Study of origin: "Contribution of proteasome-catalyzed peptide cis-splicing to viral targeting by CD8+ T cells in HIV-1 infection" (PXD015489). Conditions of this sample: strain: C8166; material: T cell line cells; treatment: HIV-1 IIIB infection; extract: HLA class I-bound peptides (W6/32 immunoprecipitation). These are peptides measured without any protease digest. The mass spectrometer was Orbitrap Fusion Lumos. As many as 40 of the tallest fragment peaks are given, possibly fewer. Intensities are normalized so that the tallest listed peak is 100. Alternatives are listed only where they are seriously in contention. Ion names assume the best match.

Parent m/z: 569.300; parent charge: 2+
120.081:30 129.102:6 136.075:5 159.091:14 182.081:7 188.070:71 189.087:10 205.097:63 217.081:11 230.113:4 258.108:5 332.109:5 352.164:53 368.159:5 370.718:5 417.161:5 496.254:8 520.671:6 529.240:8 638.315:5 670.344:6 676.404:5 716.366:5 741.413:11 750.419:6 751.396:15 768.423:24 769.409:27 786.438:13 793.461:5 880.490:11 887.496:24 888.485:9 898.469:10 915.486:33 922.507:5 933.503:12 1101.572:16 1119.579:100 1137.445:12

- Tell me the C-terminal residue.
  The residue is tryptophan (W).

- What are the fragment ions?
  120.08,imm(F)
159.09,imm(W)
189.09,internal-ES-CO
205.10,y1
217.08,internal-ES
230.11,a2
258.11,b2
352.16,y2
670.34,b6-NH3
768.42,b7-H2O
769.41,b7-NH3
786.44,b7
793.46,y6
880.49,y7
915.49,b8-H2O
933.50,b8

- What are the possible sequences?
  QESKITVFW, confident, 99%

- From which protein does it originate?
  Coilin (COIL, P38432), residues 546 to 554.

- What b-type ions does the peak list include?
  b2, b7 and b8.

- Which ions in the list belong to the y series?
  y1, y2, y6 and y7.

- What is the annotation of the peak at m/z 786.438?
  The peak at m/z 786.438 is assigned to b7, which represents the first 7 residues (QESKITV), charge 1+.